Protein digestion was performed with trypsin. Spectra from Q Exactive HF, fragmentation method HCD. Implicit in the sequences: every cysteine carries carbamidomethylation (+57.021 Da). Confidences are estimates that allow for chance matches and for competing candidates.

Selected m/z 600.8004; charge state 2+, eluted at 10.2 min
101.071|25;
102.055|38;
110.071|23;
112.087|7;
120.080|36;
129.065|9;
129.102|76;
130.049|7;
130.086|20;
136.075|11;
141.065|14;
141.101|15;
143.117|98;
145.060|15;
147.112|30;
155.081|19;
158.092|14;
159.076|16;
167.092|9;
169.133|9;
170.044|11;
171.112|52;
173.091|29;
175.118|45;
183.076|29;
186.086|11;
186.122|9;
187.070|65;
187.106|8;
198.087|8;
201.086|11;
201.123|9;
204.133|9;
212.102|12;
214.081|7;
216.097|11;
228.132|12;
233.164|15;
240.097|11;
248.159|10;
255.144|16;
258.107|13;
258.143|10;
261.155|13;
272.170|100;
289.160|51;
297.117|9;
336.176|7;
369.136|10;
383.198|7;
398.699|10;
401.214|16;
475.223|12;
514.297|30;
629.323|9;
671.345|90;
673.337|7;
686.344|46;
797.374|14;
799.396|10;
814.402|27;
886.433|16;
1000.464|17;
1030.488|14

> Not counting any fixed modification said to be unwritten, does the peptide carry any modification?
None.

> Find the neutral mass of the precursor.
Neutral mass = 2 × (m/z − 1.00728) = 1199.586 Da.

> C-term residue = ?
R = arginine.

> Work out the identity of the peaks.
{"175.118": "y1", "289.160": "y2", "475.223": "y4", "671.345": "y6", "336.176": "y6(2+)", "799.396": "y7", "886.433": "y8", "1030.488": "y10", "171.112": "b2", "228.132": "b3", "158.092": "y1-NH3", "143.117": "a2", "258.143": "internal-LGS", "101.071": "imm(Q)", "112.087": "imm(R-NH3)"}

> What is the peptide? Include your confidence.
GLGSSQPVADNR [99%]

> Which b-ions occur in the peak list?
b2 and b3.